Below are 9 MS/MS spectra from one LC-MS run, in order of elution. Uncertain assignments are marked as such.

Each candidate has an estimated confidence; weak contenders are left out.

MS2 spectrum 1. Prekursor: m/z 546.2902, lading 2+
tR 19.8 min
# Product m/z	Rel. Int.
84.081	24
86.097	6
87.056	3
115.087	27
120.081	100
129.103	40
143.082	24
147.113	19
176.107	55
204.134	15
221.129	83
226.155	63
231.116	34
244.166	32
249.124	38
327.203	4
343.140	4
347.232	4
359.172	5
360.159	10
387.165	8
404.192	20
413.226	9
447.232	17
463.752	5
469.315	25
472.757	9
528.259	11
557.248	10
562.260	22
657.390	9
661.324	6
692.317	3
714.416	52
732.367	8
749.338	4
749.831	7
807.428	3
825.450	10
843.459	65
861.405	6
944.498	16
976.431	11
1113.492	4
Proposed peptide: FTEGSTPKPK (prob. 0.99)
Calculated monoisotopic mass: 1090.5659 Da | Intensity explained: 70% | Bond coverage: 7 of 9 | Measured neutral mass: 1090.566 Da
Marked peaks: 147.11 y_1 | 244.17 y_2 | 469.32 y_4 | 657.39 y_6 | 714.42 y_7 | 843.46 y_8 | 944.50 y_9 | 472.76 y_9²⁺ | 249.12 b_2 | 129.10 y_1-H2O | 226.16 y_2-H2O | 825.45 y_8-H2O | 413.23 y_8-H2O²⁺ | 463.75 y_9-H2O²⁺ | 231.12 b_2-H2O | 360.16 b_3-H2O | 221.13 a_2 | 327.20 TPK internal | 84.08 imm(K-NH3) | 120.08 imm(F)

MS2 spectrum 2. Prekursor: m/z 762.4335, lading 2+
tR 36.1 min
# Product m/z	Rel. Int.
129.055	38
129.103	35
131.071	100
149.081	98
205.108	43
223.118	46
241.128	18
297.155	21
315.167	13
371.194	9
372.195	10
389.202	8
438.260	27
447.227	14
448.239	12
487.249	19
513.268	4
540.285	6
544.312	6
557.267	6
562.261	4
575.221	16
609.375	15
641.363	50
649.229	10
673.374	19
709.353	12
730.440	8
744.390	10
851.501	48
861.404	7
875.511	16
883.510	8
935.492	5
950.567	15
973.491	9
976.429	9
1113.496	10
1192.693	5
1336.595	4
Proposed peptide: ALM[+15.9949]NKVPLPPTAQK (prob. 0.90)
Calculated monoisotopic mass: 1522.8541 Da | Intensity explained: 26% | Bond coverage: 5 of 13 | Measured neutral mass: 1522.852 Da
Marked peaks: 544.31 y_5 | 641.36 y_6 | 851.50 y_8 | 950.57 y_9 | 1192.69 y_11 | 673.37 b_6 | 883.51 b_8 | 129.10 y_1-H2O | 609.38 b_6-CH4SO | 730.44 precursor-CH4SO²⁺

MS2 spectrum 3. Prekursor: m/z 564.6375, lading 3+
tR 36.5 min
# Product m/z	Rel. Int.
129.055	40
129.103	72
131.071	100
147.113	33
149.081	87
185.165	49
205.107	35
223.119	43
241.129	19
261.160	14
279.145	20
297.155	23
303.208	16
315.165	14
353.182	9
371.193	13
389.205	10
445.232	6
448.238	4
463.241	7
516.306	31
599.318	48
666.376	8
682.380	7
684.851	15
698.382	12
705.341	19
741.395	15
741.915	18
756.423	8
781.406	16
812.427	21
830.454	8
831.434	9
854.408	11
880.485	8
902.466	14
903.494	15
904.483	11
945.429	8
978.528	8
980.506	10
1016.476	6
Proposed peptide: RVVEDVNVDYDIKK (prob. 0.90)
Calculated monoisotopic mass: 1690.8890 Da | Intensity explained: 23% | Bond coverage: 6 of 13 | Measured neutral mass: 1690.891 Da
Marked peaks: 147.11 y_1 | 666.38 y_5 | 781.41 y_6 | 880.49 y_7 | 599.32 b_5 | 698.38 b_6 | 812.43 b_7 | 129.10 y_1-H2O

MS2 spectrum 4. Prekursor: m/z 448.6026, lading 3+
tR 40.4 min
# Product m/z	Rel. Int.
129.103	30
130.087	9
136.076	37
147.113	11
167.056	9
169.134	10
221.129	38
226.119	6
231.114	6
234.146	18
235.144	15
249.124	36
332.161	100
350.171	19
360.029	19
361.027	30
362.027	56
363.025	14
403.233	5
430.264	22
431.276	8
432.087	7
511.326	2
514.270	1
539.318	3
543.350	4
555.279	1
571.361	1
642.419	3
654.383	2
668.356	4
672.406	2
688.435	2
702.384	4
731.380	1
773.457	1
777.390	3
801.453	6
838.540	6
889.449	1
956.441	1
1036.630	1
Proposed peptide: YVDKPVVIPVSK (prob. 0.99)
Calculated monoisotopic mass: 1342.7860 Da | Intensity explained: 34% | Bond coverage: 6 of 11 | Measured neutral mass: 1342.786 Da
Marked peaks: 147.11 y_1 | 234.15 y_2 | 430.26 y_4 | 543.35 y_5 | 642.42 y_6 | 838.54 y_8 | 702.38 b_6 | 801.45 b_7 | 129.10 y_1-H2O | 130.09 y_1-NH3 | 235.14 a_2 | 350.17 a_3 | 773.46 a_7 | 672.41 precursor²⁺ | 136.08 imm(Y)

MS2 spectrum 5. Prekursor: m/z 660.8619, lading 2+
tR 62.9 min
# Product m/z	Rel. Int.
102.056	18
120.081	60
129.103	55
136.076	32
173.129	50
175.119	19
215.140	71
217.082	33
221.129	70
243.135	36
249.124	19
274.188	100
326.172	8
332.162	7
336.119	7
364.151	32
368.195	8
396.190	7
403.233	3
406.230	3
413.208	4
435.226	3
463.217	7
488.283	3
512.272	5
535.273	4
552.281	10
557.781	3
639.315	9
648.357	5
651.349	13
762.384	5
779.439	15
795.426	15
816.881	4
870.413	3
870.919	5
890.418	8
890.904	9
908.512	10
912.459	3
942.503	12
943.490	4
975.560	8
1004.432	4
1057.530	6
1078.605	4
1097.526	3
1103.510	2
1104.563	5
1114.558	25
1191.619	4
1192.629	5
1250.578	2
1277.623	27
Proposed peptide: QNGLIFLETSAK (prob. 0.90)
Calculated monoisotopic mass: 1319.7085 Da | Intensity explained: 20% | Bond coverage: 5 of 11 | Measured neutral mass: 1319.709 Da
Marked peaks: 406.23 y_4 | 535.27 y_5 | 648.36 y_6 | 795.43 y_7 | 908.51 y_8 | 129.10 y_1-H2O | 396.19 b_4-NH3 | 102.06 imm(E) | 120.08 imm(F)

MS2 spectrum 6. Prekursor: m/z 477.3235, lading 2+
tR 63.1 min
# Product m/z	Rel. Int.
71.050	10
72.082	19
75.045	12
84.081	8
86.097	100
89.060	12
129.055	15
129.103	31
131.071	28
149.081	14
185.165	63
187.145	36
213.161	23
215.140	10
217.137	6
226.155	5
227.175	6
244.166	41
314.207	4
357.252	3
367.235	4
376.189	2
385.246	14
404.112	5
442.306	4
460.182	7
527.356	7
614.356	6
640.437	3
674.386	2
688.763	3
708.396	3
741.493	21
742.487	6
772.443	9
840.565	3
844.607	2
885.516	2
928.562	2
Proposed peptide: IVTILGIPK (prob. 0.99)
Calculated monoisotopic mass: 952.6321 Da | Intensity explained: 72% | Bond coverage: 6 of 8 | Measured neutral mass: 952.632 Da
Marked peaks: 244.17 y_2 | 357.25 y_3 | 527.36 y_5 | 640.44 y_6 | 741.49 y_7 | 840.57 y_8 | 213.16 b_2 | 314.21 b_3 | 129.10 y_1-H2O | 226.16 y_2-H2O | 185.17 a_2 | 187.15 TI-CO internal | 215.14 TI internal | 227.18 IL internal | 385.25 TILG internal | 72.08 imm(V) | 84.08 imm(K-NH3) | 86.10 imm(L/I)

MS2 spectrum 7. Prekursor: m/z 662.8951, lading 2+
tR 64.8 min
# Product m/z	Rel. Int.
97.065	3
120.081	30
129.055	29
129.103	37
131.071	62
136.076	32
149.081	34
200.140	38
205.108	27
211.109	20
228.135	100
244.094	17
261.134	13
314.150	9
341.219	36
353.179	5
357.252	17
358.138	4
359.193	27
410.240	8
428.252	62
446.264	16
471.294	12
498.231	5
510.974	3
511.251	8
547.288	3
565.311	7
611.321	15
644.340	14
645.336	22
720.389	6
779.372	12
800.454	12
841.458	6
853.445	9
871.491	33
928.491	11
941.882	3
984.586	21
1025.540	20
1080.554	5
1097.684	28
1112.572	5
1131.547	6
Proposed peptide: VQLLAESINPIK (prob. 0.99)
Calculated monoisotopic mass: 1323.7762 Da | Intensity explained: 34% | Bond coverage: 6 of 11 | Measured neutral mass: 1323.776 Da
Marked peaks: 357.25 y_3 | 471.29 y_4 | 800.45 y_7 | 871.49 y_8 | 228.14 b_2 | 341.22 b_3 | 129.10 y_1-H2O | 211.11 b_2-NH3 | 200.14 a_2

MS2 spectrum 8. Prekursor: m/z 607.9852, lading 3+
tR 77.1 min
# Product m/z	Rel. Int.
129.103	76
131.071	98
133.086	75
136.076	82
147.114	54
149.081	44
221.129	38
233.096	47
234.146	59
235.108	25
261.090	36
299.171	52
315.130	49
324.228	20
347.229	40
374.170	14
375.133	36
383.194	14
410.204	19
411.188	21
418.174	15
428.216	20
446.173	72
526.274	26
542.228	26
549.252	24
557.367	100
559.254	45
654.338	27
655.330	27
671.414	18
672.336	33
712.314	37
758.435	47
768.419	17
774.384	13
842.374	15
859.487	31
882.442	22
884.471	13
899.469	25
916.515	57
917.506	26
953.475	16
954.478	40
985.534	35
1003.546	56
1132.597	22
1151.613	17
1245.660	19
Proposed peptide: MENAILFSGTSNPLLSK (prob. 0.99)
Calculated monoisotopic mass: 1820.9342 Da | Intensity explained: 61% | Bond coverage: 14 of 16 | Measured neutral mass: 1820.934 Da
Marked peaks: 147.11 y_1 | 234.15 y_2 | 347.23 y_3 | 557.37 y_5 | 671.41 y_6 | 758.44 y_7 | 859.49 y_8 | 916.52 y_9 | 1003.55 y_10 | 261.09 b_2 | 375.13 b_3 | 446.17 b_4 | 559.25 b_5 | 672.34 b_6 | 129.10 y_1-H2O | 899.47 y_9-NH3 | 985.53 y_10-H2O | 1132.60 y_11-H2O | 542.23 b_5-NH3 | 654.34 b_6-H2O | 233.10 a_2 | 418.17 a_4 | 235.11 FS internal | 299.17 NAI internal | 315.13 ENA internal | 324.23 PLL internal | 428.22 ENAI internal

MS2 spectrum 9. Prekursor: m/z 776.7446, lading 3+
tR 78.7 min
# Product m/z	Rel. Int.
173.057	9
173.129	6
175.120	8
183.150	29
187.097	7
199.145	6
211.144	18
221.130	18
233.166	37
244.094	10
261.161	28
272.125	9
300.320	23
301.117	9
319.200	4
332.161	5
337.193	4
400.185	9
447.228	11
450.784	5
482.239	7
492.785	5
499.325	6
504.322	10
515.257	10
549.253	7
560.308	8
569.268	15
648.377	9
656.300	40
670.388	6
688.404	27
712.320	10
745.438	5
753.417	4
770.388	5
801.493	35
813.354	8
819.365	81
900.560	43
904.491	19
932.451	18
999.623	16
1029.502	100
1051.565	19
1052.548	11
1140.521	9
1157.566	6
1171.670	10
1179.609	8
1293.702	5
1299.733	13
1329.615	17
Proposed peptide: KIADFIIVVGDQPIYSSGYSR (prob. 0.50) / KIADFLIVVGDQPIYSSGYSR (prob. 0.50)
I/L variants: identical fragment masses.
Measured neutral mass: 2327.212 Da
Marked peaks, assuming the first: 175.12 y_1 | 482.24 y_4 | 569.27 y_5 | 656.30 y_6 | 819.37 y_7 | 932.45 y_8 | 1029.50 y_9 | 515.26 y_9²⁺ | 1157.57 y_10 | 1329.62 y_12 | 688.40 b_6 | 801.49 b_7 | 900.56 b_8 | 450.78 b_8²⁺ | 999.62 b_9 | 1171.67 b_11 | 1299.73 b_12 | 1140.52 y_10-NH3 | 670.39 b_6-H2O | 173.06 GD internal | 183.15 PI-CO internal | 199.15 VV internal | 211.14 PI internal | 233.17 FI-CO internal | 244.09 DQ internal | 261.16 FI internal | 272.13 VGD internal | 301.12 GDQ internal | 400.19 VGDQ internal | 447.23 IADF internal

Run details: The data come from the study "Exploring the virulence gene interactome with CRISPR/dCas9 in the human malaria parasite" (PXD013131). Taxonomy: Plasmodium falciparum 3D7. Digestion of the proteins employed trypsin. Which instrument and fragmentation? Q Exactive HF-X and HCD.